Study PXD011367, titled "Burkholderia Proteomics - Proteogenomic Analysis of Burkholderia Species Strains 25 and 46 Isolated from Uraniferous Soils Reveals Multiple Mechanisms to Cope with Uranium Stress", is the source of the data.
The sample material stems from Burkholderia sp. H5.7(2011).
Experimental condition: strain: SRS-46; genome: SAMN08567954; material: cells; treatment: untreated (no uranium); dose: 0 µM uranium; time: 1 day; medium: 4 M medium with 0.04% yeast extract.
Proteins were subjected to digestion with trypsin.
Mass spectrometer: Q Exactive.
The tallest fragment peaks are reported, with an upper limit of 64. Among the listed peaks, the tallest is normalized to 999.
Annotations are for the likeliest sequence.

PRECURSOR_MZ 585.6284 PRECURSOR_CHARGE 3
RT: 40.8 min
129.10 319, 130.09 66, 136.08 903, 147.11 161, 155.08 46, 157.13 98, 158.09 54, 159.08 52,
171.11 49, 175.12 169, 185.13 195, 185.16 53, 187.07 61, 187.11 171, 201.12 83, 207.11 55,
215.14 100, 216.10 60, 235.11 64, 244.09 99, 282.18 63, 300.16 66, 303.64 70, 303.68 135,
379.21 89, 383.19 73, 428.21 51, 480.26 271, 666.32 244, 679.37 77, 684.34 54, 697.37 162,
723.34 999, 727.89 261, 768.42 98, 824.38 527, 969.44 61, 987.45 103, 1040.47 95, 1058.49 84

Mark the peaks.
| m/z | ion |
|---|---|
| 175.12 | y1 |
| 379.21 | y3 |
| 480.26 | y4 |
| 666.32 | y6 |
| 723.34 | y7 |
| 824.38 | y8 |
| 987.45 | y9 |
| 1058.49 | y10 |
| 185.13 | b2 |
| 300.16 | b3 |
| 428.21 | b4 |
| 768.42 | b8 |
| 158.09 | y1-NH3 |
| 969.44 | y9-H2O |
| 1040.47 | y10-H2O |
| 679.37 | b7-H2O |
| 157.13 | a2 |
| 159.08 | TG internal |
| 171.11 | LG internal |
| 187.07 | AD internal |
| 207.11 | AY-CO internal |
| 216.10 | TGG internal |
| 235.11 | AY internal |
| 244.09 | DQ internal |
| 136.08 | imm. Y |

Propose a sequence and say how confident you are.
LADQLGVAYTGGETGFR 99%